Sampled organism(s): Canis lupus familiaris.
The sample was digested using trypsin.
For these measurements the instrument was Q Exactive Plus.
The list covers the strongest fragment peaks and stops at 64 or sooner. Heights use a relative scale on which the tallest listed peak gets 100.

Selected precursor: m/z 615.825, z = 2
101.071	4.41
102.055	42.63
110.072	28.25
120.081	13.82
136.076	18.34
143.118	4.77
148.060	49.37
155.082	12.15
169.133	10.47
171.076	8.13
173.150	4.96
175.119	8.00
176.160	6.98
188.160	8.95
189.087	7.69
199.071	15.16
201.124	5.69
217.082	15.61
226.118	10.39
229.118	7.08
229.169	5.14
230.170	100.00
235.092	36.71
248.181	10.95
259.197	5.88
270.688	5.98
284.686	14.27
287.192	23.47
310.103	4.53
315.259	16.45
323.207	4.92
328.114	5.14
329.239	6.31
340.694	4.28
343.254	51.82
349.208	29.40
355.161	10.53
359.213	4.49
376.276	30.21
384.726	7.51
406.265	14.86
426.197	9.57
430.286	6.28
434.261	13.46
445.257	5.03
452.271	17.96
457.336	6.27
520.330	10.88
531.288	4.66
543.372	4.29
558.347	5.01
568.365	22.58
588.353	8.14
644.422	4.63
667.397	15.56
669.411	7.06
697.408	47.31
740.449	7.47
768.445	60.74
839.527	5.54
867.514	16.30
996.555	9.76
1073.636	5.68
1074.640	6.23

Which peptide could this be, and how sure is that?
(tmt)-LPQEAVESE (99%)

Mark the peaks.
Q immonium (101.071), E immonium (102.055), y1 (148.060), y2-H2O (217.082), whole tag (230.170), y2 (235.092), a1 (315.259), b1 (343.254), int. PQE (355.161), int. PQEA (426.197), b3 (568.365), a4 (669.411), b4 (697.408), a5 (740.449), b5 (768.445), b6 (867.514), b7 (996.555)